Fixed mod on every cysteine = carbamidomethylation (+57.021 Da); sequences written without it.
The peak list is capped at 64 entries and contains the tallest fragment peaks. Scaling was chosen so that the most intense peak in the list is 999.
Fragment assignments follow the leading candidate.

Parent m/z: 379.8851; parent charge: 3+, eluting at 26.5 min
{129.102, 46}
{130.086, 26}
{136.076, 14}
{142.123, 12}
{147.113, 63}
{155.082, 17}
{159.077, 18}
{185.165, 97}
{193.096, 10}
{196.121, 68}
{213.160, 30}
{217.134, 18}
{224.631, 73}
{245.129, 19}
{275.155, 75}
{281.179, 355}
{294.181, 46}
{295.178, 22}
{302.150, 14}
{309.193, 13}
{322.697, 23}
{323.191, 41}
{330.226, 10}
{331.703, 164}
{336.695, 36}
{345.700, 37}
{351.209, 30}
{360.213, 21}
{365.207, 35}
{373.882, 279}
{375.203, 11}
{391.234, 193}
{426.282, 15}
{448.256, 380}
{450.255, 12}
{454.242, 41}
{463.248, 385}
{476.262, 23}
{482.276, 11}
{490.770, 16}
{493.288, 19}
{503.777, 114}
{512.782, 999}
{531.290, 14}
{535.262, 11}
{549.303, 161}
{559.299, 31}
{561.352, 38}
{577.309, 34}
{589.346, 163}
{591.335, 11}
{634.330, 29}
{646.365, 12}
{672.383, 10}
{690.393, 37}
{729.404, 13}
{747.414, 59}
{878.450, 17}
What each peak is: 129.102 (y(1)-H2O); 130.086 (y(1)-NH3); 136.076 (Imm-Y); 147.113 (y(1)); 155.082 (internal GP); 159.077 (internal TG); 185.165 (a(2)); 196.121 (y(3)++); 213.160 (b(2)); 217.134 (internal PF-CO); 224.631 (y(4)++); 245.129 (internal PF); 275.155 (y(5)++); 294.181 (y(2)); 295.178 (b(5)++); 302.150 (internal GPF); 336.695 (b(6)-H2O++); 345.700 (b(6)++); 365.207 (b(7)-H2O++); 373.882 (prec-H2O+++); 391.234 (y(3)); 426.282 (b(4)); 448.256 (y(4)); 454.242 (y(8)-H2O++); 463.248 (y(8)++); 476.262 (internal VRGY); 503.777 (y(9)-H2O++); 512.782 (y(9)++); 531.290 (y(5)-H2O); 549.303 (y(5)); 561.352 (a(5)); 589.346 (b(5)); 672.383 (b(6)-H2O); 690.393 (b(6)); 729.404 (b(7)-H2O); 747.414 (b(7))
Shortlist:
#1 LVRGYTGPFK - 99%
Monoisotopic mass: 1136.6342 Da | Backbone bonds with an ion: 8 of 9 | Precursor neutral mass: 1136.633 Da

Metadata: Recorded for this sample: run type: standard. Fragmentation was carried out by HCD. The sample consists of synthetic peptides.